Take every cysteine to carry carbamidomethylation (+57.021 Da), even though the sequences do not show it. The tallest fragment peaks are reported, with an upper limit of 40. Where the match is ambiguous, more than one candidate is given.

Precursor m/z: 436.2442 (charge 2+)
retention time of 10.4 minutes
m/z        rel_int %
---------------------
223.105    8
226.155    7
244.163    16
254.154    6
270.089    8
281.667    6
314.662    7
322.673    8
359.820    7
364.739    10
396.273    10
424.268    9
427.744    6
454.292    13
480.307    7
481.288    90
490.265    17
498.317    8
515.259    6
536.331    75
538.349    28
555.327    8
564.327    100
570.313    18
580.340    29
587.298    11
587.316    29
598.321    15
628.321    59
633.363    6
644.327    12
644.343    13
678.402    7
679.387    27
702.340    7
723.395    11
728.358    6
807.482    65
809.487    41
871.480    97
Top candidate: ARPVGM(+15.99)PK
Conf.: confident
Alternatives: none found
Formula: C37H66N12O10S; Calculated monoisotopic mass: 870.4746 Da; Precursor mass error: -0.8 ppm; Cleavages seen: 4 of 7; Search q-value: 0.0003; Source protein: NAD/NADH-dependent eicosanoid dehydrogenase (CCNA_02095, A0A0H3C864); Taxon: Caulobacter vibrioides; Precursor neutral mass: 870.474 Da; Residues whose order the peaks leave open: A1-R2, P3-V4, P7-K8
Labelled peaks:
- precursor+, 871.480
- b5+, 481.288
- b6+, 628.321
- y6-CH4SO+, 580.340
- y2+, 244.163
- y6+, 644.343
- a4+, 396.273
- b4+, 424.268
- y6++, 322.673
- b6++, 314.662
- y2-H2O+, 226.155

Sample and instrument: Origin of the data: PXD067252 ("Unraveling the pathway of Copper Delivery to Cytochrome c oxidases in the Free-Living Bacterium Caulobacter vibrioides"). Derived from Caulobacter vibrioides NA1000. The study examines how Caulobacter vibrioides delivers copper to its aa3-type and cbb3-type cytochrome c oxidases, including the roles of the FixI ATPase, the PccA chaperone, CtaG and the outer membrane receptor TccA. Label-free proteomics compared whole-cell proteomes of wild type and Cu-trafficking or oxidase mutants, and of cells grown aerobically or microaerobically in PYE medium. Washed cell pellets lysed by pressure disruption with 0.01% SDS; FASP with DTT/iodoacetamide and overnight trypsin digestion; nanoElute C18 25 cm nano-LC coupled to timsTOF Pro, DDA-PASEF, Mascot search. Conditions of this sample: strain: NA1000; material: whole cells. Digestion protease: trypsin. Recorded on timsTOF Pro.